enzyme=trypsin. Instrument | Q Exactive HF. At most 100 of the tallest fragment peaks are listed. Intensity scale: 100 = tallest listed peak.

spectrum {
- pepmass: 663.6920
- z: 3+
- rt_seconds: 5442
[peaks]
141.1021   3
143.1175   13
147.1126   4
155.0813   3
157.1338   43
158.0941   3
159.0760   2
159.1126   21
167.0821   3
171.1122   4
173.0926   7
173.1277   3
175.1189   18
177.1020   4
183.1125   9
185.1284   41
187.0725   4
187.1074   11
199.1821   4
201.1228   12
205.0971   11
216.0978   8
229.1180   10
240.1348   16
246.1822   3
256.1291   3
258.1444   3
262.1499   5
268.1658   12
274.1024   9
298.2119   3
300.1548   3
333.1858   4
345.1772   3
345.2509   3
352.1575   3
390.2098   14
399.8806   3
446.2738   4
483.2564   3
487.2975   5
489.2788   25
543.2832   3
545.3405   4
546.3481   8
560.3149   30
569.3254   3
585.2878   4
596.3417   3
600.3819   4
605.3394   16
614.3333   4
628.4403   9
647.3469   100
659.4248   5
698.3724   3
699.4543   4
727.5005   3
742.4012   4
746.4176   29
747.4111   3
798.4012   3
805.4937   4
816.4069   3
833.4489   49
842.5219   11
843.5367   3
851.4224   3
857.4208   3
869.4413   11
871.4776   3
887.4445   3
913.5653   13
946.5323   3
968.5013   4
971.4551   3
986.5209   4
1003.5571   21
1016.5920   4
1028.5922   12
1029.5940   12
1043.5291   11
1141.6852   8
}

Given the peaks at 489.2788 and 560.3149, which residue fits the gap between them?
Gap of 71.0361 observed, consistent with residue mass 71.0371 for alanine (A).

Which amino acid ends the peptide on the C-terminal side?
Arginine, i.e. R.

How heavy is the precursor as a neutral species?
Subtract 1.00728 from the m/z and multiply the result by 3: 1988.054 Da.

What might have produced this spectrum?
ATLSQLSDAVGLSVSAVQSR [99%]

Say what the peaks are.
175.1189 is y1, 262.1499 is y2, 390.2098 is y3, 489.2788 is y4, 560.3149 is y5, 647.3469 is y6, 746.4176 is y7, 833.4489 is y8, 946.5323 is y9, 1003.5571 is y10, 173.0926 is b2, 816.4069 is b8, 887.4445 is b9, 986.5209 is b10, 1043.5291 is b11, 158.0941 is y1-NH3, 543.2832 is y5-NH3, 155.0813 is b2-H2O, 268.1658 is b3-H2O, 483.2564 is b5-H2O, 596.3417 is b6-H2O, 798.4012 is b8-H2O, 869.4413 is b9-H2O, 968.5013 is b10-H2O, 143.1175 is int(AV-CO), 159.0760 is int(SA), 159.1126 is int(SV-CO), 171.1122 is int(AV), 173.1277 is int(LS-CO), 183.1125 is int(LS-H2O), 187.0725 is int(DA), 187.1074 is int(SV), 201.1228 is int(LS), 216.0978 is int(SQ), 240.1348 is int(GLS-H2O), 258.1444 is int(GLS), 274.1024 is int(SDA), 345.1772 is int(SVSA)

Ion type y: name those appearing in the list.
y1, y2, y3, y4, y5, y6, y7, y8, y9 and y10.

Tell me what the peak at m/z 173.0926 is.
The signal at m/z 173.0926 corresponds to b2, namely the first 2 residues (AT), charge 1+.

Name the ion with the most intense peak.
At m/z 647.3469: y6, corresponding to the last 6 residues (SAVQSR), charge 1+.